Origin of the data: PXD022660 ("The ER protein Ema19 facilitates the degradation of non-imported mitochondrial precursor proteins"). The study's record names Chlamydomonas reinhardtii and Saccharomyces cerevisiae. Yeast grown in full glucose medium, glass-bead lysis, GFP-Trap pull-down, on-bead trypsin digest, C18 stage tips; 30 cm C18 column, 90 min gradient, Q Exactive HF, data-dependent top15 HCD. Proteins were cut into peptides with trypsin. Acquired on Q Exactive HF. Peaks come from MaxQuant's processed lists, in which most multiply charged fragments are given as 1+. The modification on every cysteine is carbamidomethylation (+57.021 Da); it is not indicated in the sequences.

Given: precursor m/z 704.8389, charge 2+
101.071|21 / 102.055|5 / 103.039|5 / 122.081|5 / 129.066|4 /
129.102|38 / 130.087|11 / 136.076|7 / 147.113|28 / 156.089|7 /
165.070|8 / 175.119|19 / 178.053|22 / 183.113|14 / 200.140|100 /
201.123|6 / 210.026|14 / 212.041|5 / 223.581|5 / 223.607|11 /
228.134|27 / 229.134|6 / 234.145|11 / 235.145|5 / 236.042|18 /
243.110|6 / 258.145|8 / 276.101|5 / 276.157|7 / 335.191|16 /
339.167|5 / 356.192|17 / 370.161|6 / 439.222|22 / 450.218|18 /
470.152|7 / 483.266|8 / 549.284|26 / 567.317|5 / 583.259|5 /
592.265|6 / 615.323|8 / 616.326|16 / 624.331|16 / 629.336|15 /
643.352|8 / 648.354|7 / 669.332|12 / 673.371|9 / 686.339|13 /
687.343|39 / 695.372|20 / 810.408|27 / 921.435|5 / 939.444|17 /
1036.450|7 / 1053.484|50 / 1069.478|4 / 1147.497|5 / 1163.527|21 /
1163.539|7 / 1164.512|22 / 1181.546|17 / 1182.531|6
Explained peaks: 101.071 [Imm-Q], 102.055 [Imm-E], 129.066 [AG internal], 129.102 [y1-H2O], 130.087 [y1-NH3], 136.076 [Imm-Y], 147.113 [y1], 200.140 [a2], 228.134 [b2], 243.110 [QN internal], 258.145 [y2-H2O], 276.157 [y2], 339.167 [b3-NH3], 356.192 [b3], 439.222 [y3], 567.317 [y4], 624.331 [y5], 695.372 [y6], 810.408 [y7], 921.435 [y8-H2O], 939.444 [y8], 1036.450 [y9-NH3], 1053.484 [y9], 1163.527 [y10-H2O], 1164.512 [y10-NH3], 1181.546 [y10]
Candidates: {"NLQNEDAGKYEK": "very strong, 99%"}
Molecular formula: C59H93N17O23; Protein: Importin beta SMX1 (SXM1, Q04175); Position in protein: 910-921; Observed mass: 1407.663 Da